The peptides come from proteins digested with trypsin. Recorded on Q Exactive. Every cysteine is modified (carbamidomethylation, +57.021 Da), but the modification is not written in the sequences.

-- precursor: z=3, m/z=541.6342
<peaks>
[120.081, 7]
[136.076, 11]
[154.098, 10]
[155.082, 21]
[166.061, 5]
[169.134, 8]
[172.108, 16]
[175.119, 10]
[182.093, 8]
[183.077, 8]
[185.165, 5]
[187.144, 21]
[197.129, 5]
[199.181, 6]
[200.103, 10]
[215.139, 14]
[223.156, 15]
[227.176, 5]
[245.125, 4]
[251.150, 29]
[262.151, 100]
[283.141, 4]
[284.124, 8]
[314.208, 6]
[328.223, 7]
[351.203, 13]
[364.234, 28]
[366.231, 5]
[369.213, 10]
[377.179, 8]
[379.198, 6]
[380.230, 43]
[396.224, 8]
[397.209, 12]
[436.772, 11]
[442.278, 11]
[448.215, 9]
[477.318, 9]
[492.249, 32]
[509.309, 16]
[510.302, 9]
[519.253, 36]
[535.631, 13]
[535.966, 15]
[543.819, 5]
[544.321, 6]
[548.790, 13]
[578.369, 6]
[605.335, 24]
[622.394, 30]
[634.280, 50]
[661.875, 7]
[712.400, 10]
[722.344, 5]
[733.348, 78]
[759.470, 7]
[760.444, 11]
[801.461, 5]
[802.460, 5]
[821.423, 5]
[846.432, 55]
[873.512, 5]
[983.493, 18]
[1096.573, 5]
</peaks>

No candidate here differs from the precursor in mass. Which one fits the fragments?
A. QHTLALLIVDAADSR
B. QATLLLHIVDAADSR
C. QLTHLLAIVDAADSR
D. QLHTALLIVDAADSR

Option B.

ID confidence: 99%
Peak annotations: a_2 (172.108), y_1 (175.119), b_2-H2O (182.093), b_2-NH3 (183.077), int TL-CO (187.144), int TL-H2O (197.129), int LL-CO (199.181), b_2 (200.103), int TL (215.139), int LH-CO (223.156), int LL (227.176), y_2-NH3 (245.125), int LH (251.150), y_2 (262.151), b_3-H2O (283.141), b_3-NH3 (284.124), int TLL (328.223), int LLH (364.234), y_3 (377.179), b_7-H2O²⁺ (380.230), b_4-H2O (396.224), b_4-NH3 (397.209), b_8-H2O²⁺ (436.772), y_4 (448.215), int LLLH (477.318), y_9²⁺ (492.249), b_5-H2O (509.309), y_5 (519.253), precursor-H2O³⁺ (535.631), precursor-H2O³⁺+i (535.966), b_10-H2O²⁺ (543.819), b_10-H2O²⁺+i (544.321), y_10²⁺ (548.790), y_11²⁺ (605.335), b_6-H2O (622.394), y_6 (634.280), y_12²⁺ (661.875), y_13²⁺ (712.400), y_7 (733.348), y_8 (846.432), y_9 (983.493), y_10 (1096.573)